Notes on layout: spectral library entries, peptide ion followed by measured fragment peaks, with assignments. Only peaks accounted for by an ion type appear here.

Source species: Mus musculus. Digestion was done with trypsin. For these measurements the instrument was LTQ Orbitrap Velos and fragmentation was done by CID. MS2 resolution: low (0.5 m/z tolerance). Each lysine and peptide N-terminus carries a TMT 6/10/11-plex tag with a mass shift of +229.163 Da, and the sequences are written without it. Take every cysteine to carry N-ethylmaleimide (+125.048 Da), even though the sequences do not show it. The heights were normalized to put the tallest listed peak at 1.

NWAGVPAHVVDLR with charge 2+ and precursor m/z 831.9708
<peaks>
1375.7 <0.72> "b11"
1133.7 <0.38> "y11"
1062.6 <0.53> "y10"
987.6 <0.31> "y9-H2O"
906.5 <0.63> "y8"
823.0 <1.00> "precursor-H2O^2"
757.3 <0.75> "b5"
688.4 <0.40> "b11^2"
658.5 <0.24> "b4"
601.5 <0.35> "y5 or b3"
530.4 <0.27> "b2"
288.2 <0.46> "y2"
</peaks>
Estimated confidence: 99%